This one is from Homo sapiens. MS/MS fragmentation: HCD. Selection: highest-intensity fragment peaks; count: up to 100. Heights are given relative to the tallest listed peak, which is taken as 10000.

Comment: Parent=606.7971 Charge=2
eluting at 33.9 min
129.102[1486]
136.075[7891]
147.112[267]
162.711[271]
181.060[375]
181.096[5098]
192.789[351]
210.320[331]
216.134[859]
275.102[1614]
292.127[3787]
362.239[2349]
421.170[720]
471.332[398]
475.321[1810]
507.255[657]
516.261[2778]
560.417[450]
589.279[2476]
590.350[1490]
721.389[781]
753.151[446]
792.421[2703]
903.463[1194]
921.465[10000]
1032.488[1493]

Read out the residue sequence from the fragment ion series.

Neutral precursor mass: 1211.580 Da, from m/z 606.7971 at charge 2+.

y series, C-terminal residue first, counted from water plus a proton (19.018):
y1 147.112: +128.094 = K
y3 362.239: +215.127 = possibly K + S (order not shown)
y4 475.321: +113.082 = L/I
y5 590.350: +115.029 = D
y6 721.389: +131.039 = M
y7 792.421: +71.032 = A
y8 921.465: +129.044 = E
What is left from the last y ion to MH+: 291.12 = possibly Q + Y (order not shown)

b ladder from the N-terminus, baseline proton = 1.007:
b2 292.127: +291.120 = possibly Q + Y (order not shown)
b3 421.170: +129.043 = E

Putting the steps together: [291.120]EAMDL[215.127]K. This is not a full sequence. L stands for leucine or isoleucine, which have the same mass.

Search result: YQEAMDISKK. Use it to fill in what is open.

291.120 = YQ (calculated 291.122)
215.127 = SK (calculated 215.127)
Total: 1211.586 Da calculated, 1211.580 Da from the precursor.

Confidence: very strong
Fragment assignments: 921.47 [y8], 136.08 [imm. Y], 292.13 [b2], 516.26 [y9-H2O++], 792.42 [y7], 362.24 [y3], 475.32 [y4], 275.10 [b2-NH3], 1032.49 [y9-NH3], 590.35 [y5], 129.10 [y1-H2O], 903.46 [y8-H2O], 216.13 [internal SK], 721.39 [y6], 421.17 [b3], 147.11 [y1]